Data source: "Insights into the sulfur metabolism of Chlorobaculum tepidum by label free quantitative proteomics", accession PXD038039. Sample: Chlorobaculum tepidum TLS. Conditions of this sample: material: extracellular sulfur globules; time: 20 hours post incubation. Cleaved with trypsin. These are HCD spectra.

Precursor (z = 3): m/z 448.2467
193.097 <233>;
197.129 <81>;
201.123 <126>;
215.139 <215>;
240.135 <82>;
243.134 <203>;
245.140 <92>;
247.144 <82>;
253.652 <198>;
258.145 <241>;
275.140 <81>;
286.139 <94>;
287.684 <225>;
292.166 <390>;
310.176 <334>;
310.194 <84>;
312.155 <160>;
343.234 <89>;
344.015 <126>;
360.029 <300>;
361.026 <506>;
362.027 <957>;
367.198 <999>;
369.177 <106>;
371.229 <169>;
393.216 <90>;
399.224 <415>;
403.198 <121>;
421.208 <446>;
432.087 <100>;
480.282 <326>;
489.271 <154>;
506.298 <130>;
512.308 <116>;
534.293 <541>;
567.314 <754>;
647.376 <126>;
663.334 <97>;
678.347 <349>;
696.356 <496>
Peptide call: YKEILESLGYK
Estimated confidence: 0.99
Modified residues: none; Elemental formula: C63H99N13O19; Calculated mass: 1341.7180 Da; Share of listed intensity explained: 60%; Taxon: Chlorobaculum tepidum; Observed mass: 1341.718 Da; Residues the ladder does not order: Y1-K2, Y10-K11
Peaks accounted for: y2 310.176 | y3 367.198 | y4 480.282 | y5 567.314 | y6 696.356 | b2 292.166 | b3 421.208 | b4 534.293 | b5 647.376 | y6-18 678.347 | b2-17 275.140 | b3-18 403.198 | a3 393.216 | a4 506.298 | internal-SL 201.123 | internal-EI-28 215.139 | internal-KE-18 240.135 | internal-EI 243.134 | internal-KE 258.145 | internal-KEI 371.229